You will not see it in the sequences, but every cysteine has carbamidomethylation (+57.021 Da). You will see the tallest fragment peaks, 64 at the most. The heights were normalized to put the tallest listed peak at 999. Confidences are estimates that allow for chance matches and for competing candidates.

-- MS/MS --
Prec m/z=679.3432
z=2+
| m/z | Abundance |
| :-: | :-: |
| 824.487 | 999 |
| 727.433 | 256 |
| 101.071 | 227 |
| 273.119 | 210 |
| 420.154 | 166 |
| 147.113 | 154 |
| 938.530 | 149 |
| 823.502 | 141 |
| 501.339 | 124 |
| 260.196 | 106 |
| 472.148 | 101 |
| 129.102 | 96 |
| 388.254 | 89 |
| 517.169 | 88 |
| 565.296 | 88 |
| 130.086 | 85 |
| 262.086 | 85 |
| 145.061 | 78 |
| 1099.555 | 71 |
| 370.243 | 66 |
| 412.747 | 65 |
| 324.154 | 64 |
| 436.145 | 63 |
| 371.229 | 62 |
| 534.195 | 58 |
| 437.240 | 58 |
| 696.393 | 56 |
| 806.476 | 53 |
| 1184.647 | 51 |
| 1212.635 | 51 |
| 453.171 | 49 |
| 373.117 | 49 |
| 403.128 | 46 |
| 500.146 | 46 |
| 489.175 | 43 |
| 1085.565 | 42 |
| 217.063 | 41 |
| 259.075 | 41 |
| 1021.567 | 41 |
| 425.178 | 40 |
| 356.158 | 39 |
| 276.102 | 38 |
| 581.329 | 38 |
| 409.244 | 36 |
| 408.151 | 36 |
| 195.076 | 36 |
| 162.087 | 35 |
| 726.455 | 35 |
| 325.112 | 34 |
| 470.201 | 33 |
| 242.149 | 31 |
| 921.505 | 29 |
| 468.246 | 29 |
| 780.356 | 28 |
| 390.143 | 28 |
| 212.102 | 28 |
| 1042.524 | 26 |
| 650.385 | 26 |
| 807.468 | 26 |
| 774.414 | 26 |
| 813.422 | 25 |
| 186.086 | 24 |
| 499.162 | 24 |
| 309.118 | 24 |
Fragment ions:
y1 +K 147.11
y2 +L 260.20
y3 +Q 388.25
y4 +I 501.34
y6 +PQ[Deamidated] 727.43
y7 +P 824.49
y7²⁺ 412.75
y8 +N 938.53
y9 +M[Oxidation] 1085.57
b2 +SG 145.06
b3 +Q 273.12
b4 +M[Oxidation] 420.15
b5 +N 534.20
y1-H2O 129.10
y1-NH3 130.09
y3-H2O 370.24
y3-NH3 371.23
y8-NH3 921.51
y9-CH4SO 1021.57
b4-CH4SO 356.16
b4-NH3 403.13
b5-CH4SO 470.20
b5-NH3 517.17
GQ internal 186.09
NP internal 212.10
IQ internal 242.15
M[Oxidation]N internal 262.09
QM[Oxidation] internal 276.10
PPQ[Deamidated] internal 324.15
QM[Oxidation]N internal 390.14
PPQ[Deamidated]I internal 437.24
PQ[Deamidated]IQ internal 468.25
PPQ[Deamidated]IQ internal 565.30
PQ[Deamidated]IQL internal 581.33
imm Q 101.07
Plausible peptides:
1. SGQM[Oxidation]NPPQ[Deamidated]IQLK [high]
Modifications: oxidation on M4 and deamidation on Q8; Molecular formula: C57H96N16O20S; Observed mass: 1356.672 Da; Residues whose order the peaks leave open: S1-G2, P7-Q8

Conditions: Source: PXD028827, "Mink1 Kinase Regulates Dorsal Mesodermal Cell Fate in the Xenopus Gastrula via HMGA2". Organism(s): Xenopus tropicalis. The sample: material: whole embryo lysate, soluble fraction; genotype: mink1 crispant; treatment: Cas9 with mink1 sgRNA injection; time: stage 11.5. Note that the instrument was LTQ Orbitrap Elite.